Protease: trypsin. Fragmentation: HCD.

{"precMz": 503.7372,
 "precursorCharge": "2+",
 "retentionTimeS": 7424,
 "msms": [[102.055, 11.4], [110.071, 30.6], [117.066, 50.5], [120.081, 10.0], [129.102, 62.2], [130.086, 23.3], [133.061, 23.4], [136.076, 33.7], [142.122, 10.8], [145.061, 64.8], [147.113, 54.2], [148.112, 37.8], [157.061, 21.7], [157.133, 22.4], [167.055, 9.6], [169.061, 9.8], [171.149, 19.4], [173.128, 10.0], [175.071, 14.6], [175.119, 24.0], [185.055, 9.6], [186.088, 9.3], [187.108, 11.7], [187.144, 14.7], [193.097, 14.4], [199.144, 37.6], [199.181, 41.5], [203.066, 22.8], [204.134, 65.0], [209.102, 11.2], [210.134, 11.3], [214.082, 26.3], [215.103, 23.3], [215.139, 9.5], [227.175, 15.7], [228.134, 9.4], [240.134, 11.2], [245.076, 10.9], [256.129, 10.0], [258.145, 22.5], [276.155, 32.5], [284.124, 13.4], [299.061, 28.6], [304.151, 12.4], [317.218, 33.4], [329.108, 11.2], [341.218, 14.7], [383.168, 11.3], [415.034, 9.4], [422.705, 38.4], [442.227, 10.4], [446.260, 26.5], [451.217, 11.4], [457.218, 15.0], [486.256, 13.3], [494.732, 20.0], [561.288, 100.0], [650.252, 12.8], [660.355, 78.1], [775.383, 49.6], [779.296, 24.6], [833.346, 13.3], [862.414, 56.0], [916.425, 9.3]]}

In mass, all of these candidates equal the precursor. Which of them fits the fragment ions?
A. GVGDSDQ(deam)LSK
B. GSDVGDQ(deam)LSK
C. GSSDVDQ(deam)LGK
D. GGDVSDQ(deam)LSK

GSSDVDQ(deam)LGK, option C. Series b and y, matched ions: 1 for A, 3 for B, 9 for C and 1 for D.

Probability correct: 99%
Ion assignments:
- a2, 117.066
- y1-H2O, 129.102
- y1-NH3, 130.086
- b2, 145.061
- y1, 147.113
- int(SS-H2O), 157.061
- int(SS), 175.071
- int(SD-H2O), 185.055
- y2-NH3, 187.108
- int(SD), 203.066
- y2, 204.134
- b3-H2O, 214.082
- int(DV), 215.103
- int(DQ(deam)), 245.076
- y3, 317.218
- b4-H2O, 329.108
- y8-H2O^2, 422.705
- y4, 446.260
- precursor-H2O^2, 494.732
- y5, 561.288
- y6, 660.355
- y7, 775.383
- y8, 862.414